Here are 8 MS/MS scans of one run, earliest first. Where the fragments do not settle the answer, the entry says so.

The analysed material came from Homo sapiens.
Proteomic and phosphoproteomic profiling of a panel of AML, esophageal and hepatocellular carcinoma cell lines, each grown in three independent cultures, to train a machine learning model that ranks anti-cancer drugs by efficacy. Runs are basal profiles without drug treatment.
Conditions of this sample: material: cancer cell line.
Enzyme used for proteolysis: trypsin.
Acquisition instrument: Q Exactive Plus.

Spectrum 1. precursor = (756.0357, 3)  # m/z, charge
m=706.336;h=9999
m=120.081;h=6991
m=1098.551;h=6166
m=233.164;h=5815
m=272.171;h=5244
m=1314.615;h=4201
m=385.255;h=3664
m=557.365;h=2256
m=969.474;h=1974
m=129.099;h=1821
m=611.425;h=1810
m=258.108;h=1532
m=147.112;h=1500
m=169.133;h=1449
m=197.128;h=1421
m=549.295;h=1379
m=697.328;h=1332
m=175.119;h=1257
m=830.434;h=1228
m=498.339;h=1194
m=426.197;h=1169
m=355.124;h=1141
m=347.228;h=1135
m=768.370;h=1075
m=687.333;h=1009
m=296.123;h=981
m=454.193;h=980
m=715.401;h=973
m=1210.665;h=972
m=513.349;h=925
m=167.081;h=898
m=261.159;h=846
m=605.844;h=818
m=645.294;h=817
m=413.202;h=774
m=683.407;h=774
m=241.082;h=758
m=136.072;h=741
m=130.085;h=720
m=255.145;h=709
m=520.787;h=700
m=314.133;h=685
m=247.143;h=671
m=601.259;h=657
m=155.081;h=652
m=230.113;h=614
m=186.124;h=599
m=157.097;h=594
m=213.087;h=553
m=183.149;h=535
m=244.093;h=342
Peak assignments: 120.081 (F immonium), 272.171 (y2), 258.108 (b3-H2O), 549.295 (y10++), 175.119 (y1), 830.434 (y7), 715.401 (y6), 1210.665 (y11), 513.349 (y4), 605.844 (y11++), 413.202 (PLDS internal), 255.145 (y2-NH3), 520.787 (y9++)
ID: SSTGFGNFEEIGPLDSDLKPR
P(correct): 90%
Chemical formula: C99H152N26O35; Termini: one end was not made by the enzyme

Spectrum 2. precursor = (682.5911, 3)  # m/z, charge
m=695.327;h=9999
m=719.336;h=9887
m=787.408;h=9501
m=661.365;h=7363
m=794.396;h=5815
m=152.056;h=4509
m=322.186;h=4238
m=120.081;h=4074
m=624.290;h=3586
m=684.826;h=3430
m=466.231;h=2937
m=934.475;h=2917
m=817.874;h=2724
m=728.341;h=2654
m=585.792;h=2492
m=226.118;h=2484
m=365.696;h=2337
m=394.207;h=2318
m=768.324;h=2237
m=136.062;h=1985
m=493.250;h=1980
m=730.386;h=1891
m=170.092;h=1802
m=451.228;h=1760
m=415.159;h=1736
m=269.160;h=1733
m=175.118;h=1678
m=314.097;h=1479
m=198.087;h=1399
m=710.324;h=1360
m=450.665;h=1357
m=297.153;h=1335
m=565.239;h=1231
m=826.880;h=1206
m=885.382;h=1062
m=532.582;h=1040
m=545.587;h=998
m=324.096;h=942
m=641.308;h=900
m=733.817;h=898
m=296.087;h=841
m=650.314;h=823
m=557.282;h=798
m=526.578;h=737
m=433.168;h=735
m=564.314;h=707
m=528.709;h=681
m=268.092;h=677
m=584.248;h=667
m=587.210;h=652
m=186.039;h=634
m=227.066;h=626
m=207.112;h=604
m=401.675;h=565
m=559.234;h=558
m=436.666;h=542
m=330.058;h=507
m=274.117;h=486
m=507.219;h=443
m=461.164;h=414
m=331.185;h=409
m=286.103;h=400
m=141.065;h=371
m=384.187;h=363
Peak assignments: 695.327 (y6), 794.396 (y7), 322.186 (y2), 120.081 (F immonium), 624.290 (y5), 466.231 (y8++), 585.792 (y11-H3PO4++), 226.118 (b3-H3PO4), 493.250 (y4), 175.118 (y1), 297.153 (b4-H3PO4), 324.096 (b3), 733.817 (y13-H3PO4++), 650.314 (y12-H3PO4++), 557.282 (y10-H3PO4++), 384.187 (b5-H3PO4)
ID: VGS(+79.97)ASS(+79.97)EGS(+79.97)IHVAMGNFR
P(correct): 85%
Other possibilities: VGSAS(+79.97)S(+79.97)EGS(+79.97)IHVAMGNFR - 10%
Localization is not certain.
Chemical formula: C75H123N24O35P3S

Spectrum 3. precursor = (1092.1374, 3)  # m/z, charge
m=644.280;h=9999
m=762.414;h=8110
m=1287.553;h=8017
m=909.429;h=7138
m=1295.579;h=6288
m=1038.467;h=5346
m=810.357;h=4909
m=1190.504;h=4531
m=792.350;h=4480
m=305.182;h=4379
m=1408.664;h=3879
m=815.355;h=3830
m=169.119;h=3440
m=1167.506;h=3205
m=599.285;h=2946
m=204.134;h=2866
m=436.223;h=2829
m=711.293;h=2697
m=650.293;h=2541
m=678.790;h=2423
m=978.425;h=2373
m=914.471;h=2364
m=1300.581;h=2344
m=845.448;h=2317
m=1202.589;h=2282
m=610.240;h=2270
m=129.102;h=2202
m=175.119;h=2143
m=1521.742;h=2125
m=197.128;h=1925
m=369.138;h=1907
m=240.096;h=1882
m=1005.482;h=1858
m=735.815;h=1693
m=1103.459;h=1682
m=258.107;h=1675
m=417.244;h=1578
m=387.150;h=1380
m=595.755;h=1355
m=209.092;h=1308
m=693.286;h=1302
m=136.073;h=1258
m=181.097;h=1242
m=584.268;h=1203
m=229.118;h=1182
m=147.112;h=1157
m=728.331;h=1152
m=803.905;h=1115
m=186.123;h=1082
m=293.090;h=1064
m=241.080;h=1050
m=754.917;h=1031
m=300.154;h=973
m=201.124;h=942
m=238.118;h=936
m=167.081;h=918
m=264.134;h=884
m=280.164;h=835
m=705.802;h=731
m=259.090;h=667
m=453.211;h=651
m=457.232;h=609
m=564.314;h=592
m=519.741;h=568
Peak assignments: none
ID: not identified

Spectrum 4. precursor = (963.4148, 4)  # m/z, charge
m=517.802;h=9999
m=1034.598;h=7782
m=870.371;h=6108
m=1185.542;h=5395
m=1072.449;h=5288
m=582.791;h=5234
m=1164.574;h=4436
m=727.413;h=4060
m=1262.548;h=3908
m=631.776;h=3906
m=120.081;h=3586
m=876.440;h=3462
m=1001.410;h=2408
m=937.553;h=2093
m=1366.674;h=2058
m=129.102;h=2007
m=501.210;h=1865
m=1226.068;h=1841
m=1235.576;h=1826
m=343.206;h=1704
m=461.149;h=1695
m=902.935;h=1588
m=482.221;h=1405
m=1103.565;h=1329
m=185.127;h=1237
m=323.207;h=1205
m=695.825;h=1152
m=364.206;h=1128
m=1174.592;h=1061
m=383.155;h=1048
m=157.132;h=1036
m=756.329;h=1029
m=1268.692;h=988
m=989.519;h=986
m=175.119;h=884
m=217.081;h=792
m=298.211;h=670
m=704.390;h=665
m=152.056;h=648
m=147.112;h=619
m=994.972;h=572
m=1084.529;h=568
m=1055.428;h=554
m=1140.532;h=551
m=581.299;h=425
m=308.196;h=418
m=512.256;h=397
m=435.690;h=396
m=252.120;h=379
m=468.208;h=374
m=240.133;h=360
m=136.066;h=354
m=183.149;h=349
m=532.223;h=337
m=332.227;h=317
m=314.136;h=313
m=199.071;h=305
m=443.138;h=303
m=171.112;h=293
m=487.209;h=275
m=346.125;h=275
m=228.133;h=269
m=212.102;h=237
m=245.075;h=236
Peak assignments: 870.371 (b7), 1185.542 (b10), 1072.449 (b9), 582.791 (y12-H3PO4++), 1164.574 (y12-H3PO4), 1262.548 (y12), 631.776 (y12++), 120.081 (F immonium), 1001.410 (b8), 501.210 (b8++), 343.206 (y3), 185.127 (AL internal), 323.207 (KPP internal), 695.825 (y13++), 157.132 (AL-CO internal), 756.329 (b6), 175.119 (y1), 217.081 (SE internal), 994.972 (y19-H3PO4++), 1055.428 (b9-NH3), 512.256 (b4), 435.690 (b7++), 314.136 (PSE internal), 199.071 (SE-H2O internal), 228.133 (NL internal), 245.075 (ED internal)
ID: HNLFEDNMALPSES(+79.97)VSS(+79.97)LTDLKPPTGSNQAS(+79.97)PAR
P(correct): 20%
Other possibilities: HNLFEDNMALPS(+79.97)ESVSS(+79.97)LTDLKPPTGSNQAS(+79.97)PAR - 20%; HNLFEDNMALPS(+79.97)ESVS(+79.97)SLTDLKPPTGSNQAS(+79.97)PAR - 15%; HNLFEDNMALPSES(+79.97)VS(+79.97)SLTDLKPPTGSNQAS(+79.97)PAR - 15%
Localization is not certain.

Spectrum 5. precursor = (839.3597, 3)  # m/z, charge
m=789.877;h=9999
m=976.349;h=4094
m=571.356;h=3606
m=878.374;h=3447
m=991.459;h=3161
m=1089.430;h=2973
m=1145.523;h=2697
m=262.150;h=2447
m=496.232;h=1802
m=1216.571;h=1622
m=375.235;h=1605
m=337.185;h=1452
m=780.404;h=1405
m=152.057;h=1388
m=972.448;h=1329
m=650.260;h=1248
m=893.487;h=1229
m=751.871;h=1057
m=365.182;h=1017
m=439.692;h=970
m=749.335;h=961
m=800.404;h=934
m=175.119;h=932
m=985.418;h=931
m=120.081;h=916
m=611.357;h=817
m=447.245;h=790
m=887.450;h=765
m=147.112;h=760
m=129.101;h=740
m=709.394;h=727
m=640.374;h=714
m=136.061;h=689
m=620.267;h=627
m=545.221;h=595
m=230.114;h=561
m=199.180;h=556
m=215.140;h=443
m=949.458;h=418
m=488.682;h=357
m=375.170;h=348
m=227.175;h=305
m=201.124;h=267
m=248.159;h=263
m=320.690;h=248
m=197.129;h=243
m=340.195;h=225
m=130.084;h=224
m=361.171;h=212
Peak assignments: 976.349 (b8), 571.356 (y5), 878.374 (b8-H3PO4), 991.459 (b9-H3PO4), 1089.430 (b9), 1145.523 (y12-H3PO4), 262.150 (y2), 496.232 (b9-H3PO4++), 1216.571 (y13-H3PO4), 375.235 (y3), 650.260 (b6-H3PO4), 439.692 (b8-H3PO4++), 749.335 (b7-H3PO4), 800.404 (y7-H3PO4), 175.119 (y1), 985.418 (y8), 887.450 (y8-H3PO4), 640.374 (y6-H3PO4), 545.221 (b9++), 199.180 (LI-CO internal), 488.682 (b8++), 375.170 (b7-H3PO4++), 227.175 (LI internal), 201.124 (LS internal), 320.690 (y6-H3PO4++), 197.129 (PV internal), 361.171 (y6-NH3++)
ID: SRS(+79.97)GS(+79.97)IVELIAGGGSSC(+57.02)S(+79.97)PVLSR
P(correct): 55%
Other possibilities: S(+79.97)RSGS(+79.97)IVELIAGGGSSC(+57.02)S(+79.97)PVLSR - 25%; S(+79.97)RS(+79.97)GSIVELIAGGGSSC(+57.02)S(+79.97)PVLSR - 20%
Localization is not certain.

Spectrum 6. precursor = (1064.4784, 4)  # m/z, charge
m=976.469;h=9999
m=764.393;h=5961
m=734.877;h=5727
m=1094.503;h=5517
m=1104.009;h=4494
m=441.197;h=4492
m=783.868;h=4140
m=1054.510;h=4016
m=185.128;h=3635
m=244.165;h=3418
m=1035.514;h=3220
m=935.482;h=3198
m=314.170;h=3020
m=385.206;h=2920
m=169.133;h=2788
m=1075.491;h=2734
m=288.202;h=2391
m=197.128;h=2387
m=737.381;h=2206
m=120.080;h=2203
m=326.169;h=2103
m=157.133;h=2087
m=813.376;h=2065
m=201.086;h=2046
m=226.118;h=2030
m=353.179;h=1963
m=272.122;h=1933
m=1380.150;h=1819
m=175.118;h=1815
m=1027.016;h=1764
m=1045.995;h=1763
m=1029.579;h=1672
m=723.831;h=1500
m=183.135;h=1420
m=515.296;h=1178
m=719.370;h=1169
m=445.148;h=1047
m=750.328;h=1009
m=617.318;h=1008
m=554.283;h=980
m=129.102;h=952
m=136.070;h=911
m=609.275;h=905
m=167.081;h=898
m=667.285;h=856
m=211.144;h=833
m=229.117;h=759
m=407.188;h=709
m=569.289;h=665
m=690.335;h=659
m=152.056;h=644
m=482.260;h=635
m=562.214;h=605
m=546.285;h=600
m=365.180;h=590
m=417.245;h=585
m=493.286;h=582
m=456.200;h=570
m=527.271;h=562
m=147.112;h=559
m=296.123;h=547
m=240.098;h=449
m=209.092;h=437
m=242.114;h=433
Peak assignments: 976.469 (y8), 764.393 (y6), 734.877 (y13-H3PO4++), 1104.009 (y20-H3PO4++), 441.197 (PVED internal), 783.868 (y13++), 185.128 (b2), 935.482 (b10), 314.170 (b3), 385.206 (b4), 169.133 (PV-CO internal), 1075.491 (y19-H3PO4++), 288.202 (y2), 197.128 (PV internal), 737.381 (b8), 120.080 (F immonium), 326.169 (PVE internal), 157.133 (a2), 201.086 (AE internal), 226.118 (PQ internal), 353.179 (APSP internal), 272.122 (AEA internal), 175.118 (y1), 719.370 (b8-H2O), 617.318 (y5), 554.283 (PVEDL internal), 229.117 (VE internal), 569.289 (b6), 482.260 (b5), 546.285 (y4), 417.245 (y3)
ID: LAEAPSPAPTPS(+79.97)PTPVEDLGPQTSTS(+79.97)PGRLS(+79.97)PDFAEELR
P(correct): 30%
Other possibilities: LAEAPSPAPTPSPT(+79.97)PVEDLGPQTSTS(+79.97)PGRLS(+79.97)PDFAEELR - 15%; LAEAPSPAPTPS(+79.97)PTPVEDLGPQTS(+79.97)TSPGRLS(+79.97)PDFAEELR - 15%; LAEAPSPAPTPS(+79.97)PTPVEDLGPQT(+79.97)STSPGRLS(+79.97)PDFAEELR - 5%
Localization is not certain.

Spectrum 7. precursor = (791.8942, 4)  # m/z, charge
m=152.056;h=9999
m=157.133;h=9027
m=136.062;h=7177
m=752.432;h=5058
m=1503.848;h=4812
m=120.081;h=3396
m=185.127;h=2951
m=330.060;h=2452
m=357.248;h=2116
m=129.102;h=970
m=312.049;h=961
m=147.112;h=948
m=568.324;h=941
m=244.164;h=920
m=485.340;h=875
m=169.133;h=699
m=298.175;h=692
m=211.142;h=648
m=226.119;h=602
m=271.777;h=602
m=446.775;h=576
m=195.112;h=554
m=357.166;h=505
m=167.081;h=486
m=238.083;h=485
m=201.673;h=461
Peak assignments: 157.133 (a2), 752.432 (y13++), 1503.848 (y13), 120.081 (F immonium), 185.127 (b2), 357.248 (y3), 129.102 (y1-H2O), 147.112 (y1), 568.324 (y9++), 485.340 (y4), 298.175 (LPS internal), 211.142 (LP internal)
ID: ALN(+0.98)GDDRPS(+79.97)SPVEELPSLAFENFLKPIK
P(correct): 55%

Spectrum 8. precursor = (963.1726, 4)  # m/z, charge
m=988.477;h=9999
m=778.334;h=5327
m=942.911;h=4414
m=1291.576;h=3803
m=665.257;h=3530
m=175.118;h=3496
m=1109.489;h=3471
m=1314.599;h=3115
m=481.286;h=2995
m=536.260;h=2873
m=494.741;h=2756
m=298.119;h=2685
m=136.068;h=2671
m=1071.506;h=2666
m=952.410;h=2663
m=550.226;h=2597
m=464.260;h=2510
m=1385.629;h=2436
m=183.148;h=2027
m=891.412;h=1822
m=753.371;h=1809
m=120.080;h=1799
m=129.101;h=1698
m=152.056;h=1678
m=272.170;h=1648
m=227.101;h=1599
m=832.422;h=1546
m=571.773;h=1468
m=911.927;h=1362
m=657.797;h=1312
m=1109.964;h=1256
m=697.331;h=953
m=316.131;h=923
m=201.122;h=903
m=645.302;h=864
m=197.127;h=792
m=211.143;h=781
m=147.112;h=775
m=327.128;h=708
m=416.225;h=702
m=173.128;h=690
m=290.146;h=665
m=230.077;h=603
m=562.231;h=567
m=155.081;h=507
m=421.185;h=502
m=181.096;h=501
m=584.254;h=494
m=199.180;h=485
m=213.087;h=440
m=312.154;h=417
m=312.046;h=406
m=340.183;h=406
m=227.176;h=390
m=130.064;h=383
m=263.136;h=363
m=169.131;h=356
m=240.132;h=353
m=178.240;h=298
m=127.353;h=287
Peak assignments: 988.477 (y8), 778.334 (y6), 665.257 (y5), 175.118 (y1), 1314.599 (y12-H3PO4), 481.286 (b4-H3PO4), 536.260 (y9-H3PO4++), 494.741 (y8++), 298.119 (SPM-H2O internal), 1071.506 (y9-H3PO4), 550.226 (y4), 1385.629 (y13-H3PO4), 183.148 (PL-CO internal), 891.412 (y7), 832.422 (b6), 571.773 (y10-H3PO4++), 657.797 (y12-H3PO4++), 316.131 (SPM internal), 201.122 (SI internal), 211.143 (PL internal), 173.128 (SI-CO internal), 290.146 (y2), 562.231 (b4-NH3), 421.185 (y3), 584.254 (b14+++), 199.180 (LL-CO internal), 227.176 (LL internal)
ID: QRLT(+79.97)PRPS(+79.97)PSPMIESTPMSIAGDAT(+79.97)PLLDEMDR
P(correct): 20%
Other possibilities: QRLT(+79.97)PRPSPS(+79.97)PMIESTPMSIAGDAT(+79.97)PLLDEMDR - 20%; QRLT(+79.97)PRPSPSPMIEST(+79.97)PMSIAGDAT(+79.97)PLLDEMDR - 10%; QRLTPRPS(+79.97)PS(+79.97)PMIESTPMSIAGDAT(+79.97)PLLDEMDR - 5%
Localization is not certain.